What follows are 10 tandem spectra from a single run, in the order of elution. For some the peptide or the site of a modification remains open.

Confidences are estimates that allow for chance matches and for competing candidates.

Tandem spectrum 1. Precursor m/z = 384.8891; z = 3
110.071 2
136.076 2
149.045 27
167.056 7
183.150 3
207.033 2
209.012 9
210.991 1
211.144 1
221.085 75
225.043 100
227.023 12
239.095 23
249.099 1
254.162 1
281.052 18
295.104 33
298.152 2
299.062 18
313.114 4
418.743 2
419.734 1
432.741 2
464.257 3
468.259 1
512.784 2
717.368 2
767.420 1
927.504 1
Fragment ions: 110.071: Imm-H; 136.076: Imm-Y; 298.152: y(3); 464.257: y(8)++; 512.784: y(9)++; 717.368: y(6); 927.504: y(8)
Ranking:
  KPPIYKQHAA (confidence 90%)
Chemical formula: C54H85N15O13
Precursor error: +0.3 ppm
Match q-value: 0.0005
Observed mass: 1151.645 Da

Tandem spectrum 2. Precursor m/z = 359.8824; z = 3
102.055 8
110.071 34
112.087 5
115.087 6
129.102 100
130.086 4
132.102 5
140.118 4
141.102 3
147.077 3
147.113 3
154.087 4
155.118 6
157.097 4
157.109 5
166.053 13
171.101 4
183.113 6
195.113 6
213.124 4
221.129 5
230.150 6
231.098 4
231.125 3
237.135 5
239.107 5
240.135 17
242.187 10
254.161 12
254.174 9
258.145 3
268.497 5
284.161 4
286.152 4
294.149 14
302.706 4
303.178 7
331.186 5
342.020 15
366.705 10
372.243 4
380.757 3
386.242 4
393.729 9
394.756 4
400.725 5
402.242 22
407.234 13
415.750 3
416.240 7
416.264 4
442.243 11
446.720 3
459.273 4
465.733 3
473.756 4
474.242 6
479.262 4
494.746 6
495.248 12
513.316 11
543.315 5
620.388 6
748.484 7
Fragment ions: 102.055: Imm-E; 166.053: y(1); 183.113: b(2)-NH3; 230.150: y(2)-CH4SO; 284.161: b(3)-NH3; 294.149: y(2); 407.234: y(3)
Ranking:
  KATEKILKM(ox) (confidence 85%)
  something unlisted (confidence 15%)
Chemical formula: C47H88N12O14S
Precursor error: -0.9 ppm
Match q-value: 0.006
Observed mass: 1076.625 Da

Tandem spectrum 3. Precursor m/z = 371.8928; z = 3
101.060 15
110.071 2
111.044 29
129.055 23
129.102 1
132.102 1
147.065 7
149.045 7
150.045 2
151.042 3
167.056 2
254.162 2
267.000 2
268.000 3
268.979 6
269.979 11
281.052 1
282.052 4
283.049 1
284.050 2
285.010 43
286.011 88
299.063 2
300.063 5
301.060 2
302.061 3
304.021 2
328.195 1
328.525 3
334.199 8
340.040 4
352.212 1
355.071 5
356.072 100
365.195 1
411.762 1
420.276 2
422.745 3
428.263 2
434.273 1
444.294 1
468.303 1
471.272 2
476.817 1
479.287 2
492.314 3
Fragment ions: 132.102: y(1); 254.162: b(2); 444.294: y(4); 479.287: y(8)++
Ranking:
  RPYRPGVRL (confidence 90%)
Chemical formula: C50H84N18O11
Precursor error: -0.1 ppm
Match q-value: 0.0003
Observed mass: 1112.657 Da

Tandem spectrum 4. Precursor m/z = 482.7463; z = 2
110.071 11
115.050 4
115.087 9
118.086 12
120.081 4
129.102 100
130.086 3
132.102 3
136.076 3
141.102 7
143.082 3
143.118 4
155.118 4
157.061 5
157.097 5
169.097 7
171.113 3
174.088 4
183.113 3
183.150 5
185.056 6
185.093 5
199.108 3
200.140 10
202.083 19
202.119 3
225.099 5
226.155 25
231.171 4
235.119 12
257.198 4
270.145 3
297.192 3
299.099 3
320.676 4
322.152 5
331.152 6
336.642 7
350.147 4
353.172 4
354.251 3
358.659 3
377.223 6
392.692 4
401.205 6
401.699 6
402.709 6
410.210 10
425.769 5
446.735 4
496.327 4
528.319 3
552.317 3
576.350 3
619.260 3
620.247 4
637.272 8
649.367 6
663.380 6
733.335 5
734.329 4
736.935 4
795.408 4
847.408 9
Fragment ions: 110.071: Imm-H; 118.086: y(1); 174.088: a(2); 185.056: b(2)-NH3; 202.083: b(2); 231.171: y(2); 299.099: b(3)-NH3; 322.152: int PHS; 358.659: b(7)-H2O++; 552.317: y(5); 619.260: b(6)-H2O; 620.247: b(6)-NH3; 637.272: b(6); 649.367: y(6); 734.329: b(7); 847.408: b(8)
Ranking:
  SNNPHSPIV (confidence 99%)
Chemical formula: C41H65N13O14
Precursor error: +0.7 ppm
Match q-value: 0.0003
Observed mass: 963.478 Da

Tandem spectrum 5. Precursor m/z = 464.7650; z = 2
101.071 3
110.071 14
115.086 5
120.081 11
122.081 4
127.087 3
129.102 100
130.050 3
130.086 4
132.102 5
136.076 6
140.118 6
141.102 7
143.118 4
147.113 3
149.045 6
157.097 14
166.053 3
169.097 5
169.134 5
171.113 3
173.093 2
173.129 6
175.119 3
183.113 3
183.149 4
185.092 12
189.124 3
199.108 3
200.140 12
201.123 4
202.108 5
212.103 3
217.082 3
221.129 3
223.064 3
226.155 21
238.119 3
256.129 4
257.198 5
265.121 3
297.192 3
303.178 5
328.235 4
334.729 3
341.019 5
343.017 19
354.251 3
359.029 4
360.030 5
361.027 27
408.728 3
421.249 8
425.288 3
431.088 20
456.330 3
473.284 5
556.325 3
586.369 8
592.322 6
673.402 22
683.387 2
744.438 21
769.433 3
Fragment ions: 101.071: Imm-Q; 132.102: y(1); 157.097: a(2); 171.113: y(2)-H2O; 185.092: b(2); 189.124: y(2); 238.119: b(3)-H2O; 256.129: b(3); 421.249: y(8)++; 473.284: y(4); 586.369: y(5); 673.402: y(6); 744.438: y(7)
Ranking:
  SPASLQRGL (confidence 99%)
Chemical formula: C39H69N13O13
Precursor error: +1.8 ppm
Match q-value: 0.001
Observed mass: 927.515 Da

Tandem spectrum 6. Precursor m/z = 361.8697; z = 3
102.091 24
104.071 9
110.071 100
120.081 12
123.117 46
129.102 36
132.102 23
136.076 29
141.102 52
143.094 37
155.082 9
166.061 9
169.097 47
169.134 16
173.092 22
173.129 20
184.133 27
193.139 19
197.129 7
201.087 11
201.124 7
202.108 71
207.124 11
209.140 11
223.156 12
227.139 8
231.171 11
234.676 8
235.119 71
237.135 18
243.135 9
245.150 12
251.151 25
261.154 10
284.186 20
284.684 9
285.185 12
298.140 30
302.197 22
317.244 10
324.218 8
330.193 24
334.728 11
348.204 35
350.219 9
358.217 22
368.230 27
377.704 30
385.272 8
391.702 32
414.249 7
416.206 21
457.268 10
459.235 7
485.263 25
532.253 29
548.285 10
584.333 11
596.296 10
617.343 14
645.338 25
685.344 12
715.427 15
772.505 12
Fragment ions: 110.071: Imm-H; 132.102: y(1); 141.102: a(2); 169.097: b(2); 231.171: y(2); 298.140: int PAE; 348.204: int PHI; 350.219: y(3)-H2O; 358.217: y(6)++; 368.230: y(3); 485.263: int PHIH; 532.253: int PAEPH; 584.333: int PHIHV; 645.338: int PAEPHI; 715.427: y(6)
Ranking:
  APAEPHIHVL (confidence 95%)
Chemical formula: C50H78N14O13
Precursor error: -0.0 ppm
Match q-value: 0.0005
Observed mass: 1082.587 Da

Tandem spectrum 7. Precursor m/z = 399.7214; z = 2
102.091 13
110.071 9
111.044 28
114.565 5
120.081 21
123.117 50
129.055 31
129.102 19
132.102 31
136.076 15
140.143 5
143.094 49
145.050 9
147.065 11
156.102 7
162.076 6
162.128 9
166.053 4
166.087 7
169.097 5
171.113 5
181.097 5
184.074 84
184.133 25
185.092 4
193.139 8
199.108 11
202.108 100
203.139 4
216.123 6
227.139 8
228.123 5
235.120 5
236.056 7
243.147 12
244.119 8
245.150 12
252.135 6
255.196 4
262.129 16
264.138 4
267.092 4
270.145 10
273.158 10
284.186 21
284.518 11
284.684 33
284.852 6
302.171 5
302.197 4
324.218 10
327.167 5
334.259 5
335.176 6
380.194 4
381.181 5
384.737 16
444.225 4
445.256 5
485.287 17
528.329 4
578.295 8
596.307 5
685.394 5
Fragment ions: 132.102: y(1); 171.113: a(2); 181.097: b(2)-H2O; 199.108: b(2); 203.139: y(2); 252.135: b(3)-H2O; 270.145: b(3); 578.295: b(7)-H2O; 596.307: b(7)
Ranking:
  TPAPTAGAL (confidence 50%)
  TPASAPAAI (confidence 35%)
Observed mass: 797.428 Da

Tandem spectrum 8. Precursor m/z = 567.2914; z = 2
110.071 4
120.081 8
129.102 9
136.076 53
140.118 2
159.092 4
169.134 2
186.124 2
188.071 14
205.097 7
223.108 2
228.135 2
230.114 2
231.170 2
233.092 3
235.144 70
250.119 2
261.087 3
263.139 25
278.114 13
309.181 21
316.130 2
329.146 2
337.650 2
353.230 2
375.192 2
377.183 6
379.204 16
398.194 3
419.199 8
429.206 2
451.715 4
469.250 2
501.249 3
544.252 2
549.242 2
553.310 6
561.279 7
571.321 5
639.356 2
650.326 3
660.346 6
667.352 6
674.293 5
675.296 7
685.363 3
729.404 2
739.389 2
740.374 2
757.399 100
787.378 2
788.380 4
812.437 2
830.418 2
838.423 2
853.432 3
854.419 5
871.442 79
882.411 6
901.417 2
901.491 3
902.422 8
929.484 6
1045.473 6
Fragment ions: 136.076: Imm-Y; 159.092: Imm-W; 205.097: y(1); 235.144: a(2); 250.119: int YN-CO; 263.139: b(2); 278.114: int YN; 316.130: y(2)-H2O; 353.230: int PVR; 377.183: b(3); 379.204: y(6)++; 544.252: y(4)-NH3; 553.310: int PVRAE; 561.279: y(4); 660.346: y(5); 729.404: b(6); 739.389: y(6)-H2O; 740.374: y(6)-NH3; 757.399: y(6); 853.432: y(7)-H2O; 854.419: y(7)-NH3; 871.442: y(7); 901.491: a(8); 929.484: b(8)
Ranking:
  VYNPVRAEW (confidence 99%)
Chemical formula: C53H76N14O14
Precursor error: +1.5 ppm
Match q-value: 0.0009
Observed mass: 1132.568 Da

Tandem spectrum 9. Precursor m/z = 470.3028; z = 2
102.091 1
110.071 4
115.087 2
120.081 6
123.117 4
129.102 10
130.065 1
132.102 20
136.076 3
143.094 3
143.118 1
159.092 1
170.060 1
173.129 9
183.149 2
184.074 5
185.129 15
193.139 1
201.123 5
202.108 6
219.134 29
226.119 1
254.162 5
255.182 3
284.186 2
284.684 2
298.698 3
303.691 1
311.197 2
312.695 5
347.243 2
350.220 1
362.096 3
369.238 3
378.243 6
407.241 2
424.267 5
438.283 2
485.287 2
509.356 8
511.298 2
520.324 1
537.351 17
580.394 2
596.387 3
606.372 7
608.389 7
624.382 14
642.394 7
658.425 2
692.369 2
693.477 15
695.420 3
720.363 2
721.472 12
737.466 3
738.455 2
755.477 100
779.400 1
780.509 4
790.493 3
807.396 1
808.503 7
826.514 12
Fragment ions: 132.102: y(1); 185.129: b(2); 201.123: y(2)-H2O; 219.134: y(2); 254.162: int PR; 369.238: y(7)-H2O++; 378.243: y(7)++; 424.267: int PRLG; 438.283: b(4); 537.351: int PRLGI; 580.394: a(6); 608.389: b(6); 624.382: int PRLGIS; 658.425: y(6); 693.477: a(7); 721.472: b(7); 737.466: y(7)-H2O; 738.455: y(7)-NH3; 755.477: y(7); 780.509: a(8); 790.493: b(8)-H2O; 808.503: b(8); 826.514: y(8)
Ranking:
  LAPRLGISL (confidence 99%)
Chemical formula: C43H78N12O11
Precursor error: -0.3 ppm
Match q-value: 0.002
Observed mass: 938.591 Da

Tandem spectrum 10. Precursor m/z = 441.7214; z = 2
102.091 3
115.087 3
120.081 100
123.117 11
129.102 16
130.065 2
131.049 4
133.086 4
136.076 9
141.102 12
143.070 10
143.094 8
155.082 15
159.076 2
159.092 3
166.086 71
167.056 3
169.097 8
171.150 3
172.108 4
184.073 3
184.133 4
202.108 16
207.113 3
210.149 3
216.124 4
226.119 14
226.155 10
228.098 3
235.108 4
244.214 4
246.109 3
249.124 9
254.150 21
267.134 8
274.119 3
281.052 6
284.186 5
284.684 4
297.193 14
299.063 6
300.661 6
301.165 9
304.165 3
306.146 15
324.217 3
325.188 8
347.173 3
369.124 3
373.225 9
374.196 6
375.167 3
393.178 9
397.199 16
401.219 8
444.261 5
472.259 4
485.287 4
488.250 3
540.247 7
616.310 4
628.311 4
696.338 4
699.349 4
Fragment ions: 120.081: Imm-F; 141.102: a(2); 155.082: int PG; 159.076: int GT; 166.086: y(1); 169.097: b(2); 207.113: int FS-CO; 226.119: b(3); 228.098: int SGT-H2O; 235.108: int FS; 246.109: int SGT; 249.124: y(2)-H2O; 254.150: int PGV; 267.134: y(2); 297.193: a(4); 304.165: int GVF; 306.146: y(3)-H2O; 325.188: b(4); 393.178: y(4)-H2O; 401.219: int PGVF; 444.261: a(5); 472.259: b(5); 488.250: int PGVFS; 540.247: y(5)-H2O; 616.310: b(7); 696.338: y(7)-H2O; 699.349: b(8)-H2O
Ranking:
  APGVFSGTF (confidence 99%)
Chemical formula: C42H59N9O12
Precursor error: -0.1 ppm
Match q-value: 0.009
Observed mass: 881.428 Da

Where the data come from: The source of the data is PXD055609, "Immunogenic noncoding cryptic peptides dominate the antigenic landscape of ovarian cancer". Species sampled: Homo sapiens. Conditions of this sample: clinical group: metastatic ovarian cancer; extract: HLA class I immunopeptidome. Protease: none. The fragmentation method was HCD, and the measurements were made on Orbitrap Eclipse.